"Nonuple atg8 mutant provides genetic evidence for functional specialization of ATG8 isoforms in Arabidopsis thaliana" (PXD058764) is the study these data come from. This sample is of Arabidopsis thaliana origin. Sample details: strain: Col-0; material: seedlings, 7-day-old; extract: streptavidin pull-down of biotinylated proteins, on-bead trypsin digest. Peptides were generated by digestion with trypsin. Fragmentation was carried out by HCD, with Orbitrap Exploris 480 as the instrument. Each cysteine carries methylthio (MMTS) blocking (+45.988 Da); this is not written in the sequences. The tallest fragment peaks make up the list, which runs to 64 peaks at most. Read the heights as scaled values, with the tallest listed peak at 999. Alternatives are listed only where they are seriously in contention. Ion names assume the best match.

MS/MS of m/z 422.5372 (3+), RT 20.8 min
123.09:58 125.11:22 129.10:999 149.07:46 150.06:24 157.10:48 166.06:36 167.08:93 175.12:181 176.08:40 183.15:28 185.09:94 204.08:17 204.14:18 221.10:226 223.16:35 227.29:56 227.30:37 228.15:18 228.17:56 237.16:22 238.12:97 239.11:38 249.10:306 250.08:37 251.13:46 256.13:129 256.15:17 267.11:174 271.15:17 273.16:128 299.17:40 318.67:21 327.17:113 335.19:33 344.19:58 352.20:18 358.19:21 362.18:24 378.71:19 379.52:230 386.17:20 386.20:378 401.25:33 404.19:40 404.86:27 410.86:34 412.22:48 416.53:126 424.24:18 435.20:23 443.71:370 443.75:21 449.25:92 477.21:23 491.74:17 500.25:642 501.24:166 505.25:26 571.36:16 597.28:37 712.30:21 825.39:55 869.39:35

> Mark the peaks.
175.12 y1+, 404.19 y4+, 501.24 y5+, 251.13 y5++, 386.20 y8++, 443.71 y9++, 500.25 y10++, 379.52 y11+++, 267.11 b2+, 869.39 y9-NH3+, 435.20 y9-NH3++, 491.74 y10-NH3++, 249.10 b2-H2O+, 362.18 b3-H2O+, 477.21 b4-H2O+, 239.11 a2+, 352.20 a3+, 416.53 precursor-H2O+++, 271.15 int GGR

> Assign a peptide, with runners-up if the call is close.
  EHLDGGRPGGDR, probability 99%